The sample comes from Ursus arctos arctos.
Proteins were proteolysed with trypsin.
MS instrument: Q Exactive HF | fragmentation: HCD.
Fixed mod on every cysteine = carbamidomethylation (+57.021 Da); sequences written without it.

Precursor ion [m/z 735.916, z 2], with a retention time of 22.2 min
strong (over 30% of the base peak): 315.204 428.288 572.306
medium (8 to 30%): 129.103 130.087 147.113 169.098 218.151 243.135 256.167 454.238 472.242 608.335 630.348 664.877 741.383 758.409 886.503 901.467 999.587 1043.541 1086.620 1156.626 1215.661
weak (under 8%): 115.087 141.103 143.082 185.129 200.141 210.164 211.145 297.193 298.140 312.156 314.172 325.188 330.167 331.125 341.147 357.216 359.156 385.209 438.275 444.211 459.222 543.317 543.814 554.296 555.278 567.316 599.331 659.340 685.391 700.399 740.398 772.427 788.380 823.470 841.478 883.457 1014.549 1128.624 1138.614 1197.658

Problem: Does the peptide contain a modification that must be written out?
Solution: No, none.

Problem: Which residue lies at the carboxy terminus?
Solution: Lysine, K.

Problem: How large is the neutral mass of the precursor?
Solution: Neutral mass = 2 × (m/z − 1.00728) = 1469.817 Da.

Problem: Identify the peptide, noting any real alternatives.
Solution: AAIESIKQSDIPAK - 0.99

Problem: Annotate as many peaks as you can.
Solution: 115.09 is a2, 129.10 is y1-H2O, 130.09 is y1-NH3, 141.10 is internal PA-CO, 143.08 is b2, 147.11 is y1, 169.10 is internal PA, 185.13 is internal AI, 200.14 is y2-H2O, 211.15 is internal IP, 218.15 is y2, 243.14 is internal IE, 256.17 is b3, 297.19 is y3-H2O, 312.16 is internal IES-H2O, 314.17 is internal AIE, 315.20 is y3, 330.17 is internal IES, 331.13 is internal QSD, 357.22 is b7++, 385.21 is b4, 428.29 is y4, 444.21 is internal QSDI, 459.22 is internal KQSD, 472.24 is b5, 543.32 is y5, 543.81 is y10++, 567.32 is b6-H2O, 599.33 is y11-H2O++, 608.34 is y11++, 630.35 is y6, 664.88 is y12++, 700.40 is y13++, 740.40 is y7-H2O, 741.38 is y7-NH3, 758.41 is y7, 823.47 is b8-H2O, 841.48 is b8, 886.50 is y8, 999.59 is y9, 1043.54 is b10, 1086.62 is y10, 1128.62 is a11, 1138.61 is b11-H2O, 1156.63 is b11, 1197.66 is y11-H2O, 1215.66 is y11

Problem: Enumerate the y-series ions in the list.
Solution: y1, y2, y3, y4, y5, y6, y7, y8, y9, y10, y11, y12 and y13.

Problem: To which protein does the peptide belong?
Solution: Apolipoprotein C-I (APOC1, P0DPH6, Ursus maritimus), residues 54 to 67 (other genes whose proteins hold it: 2).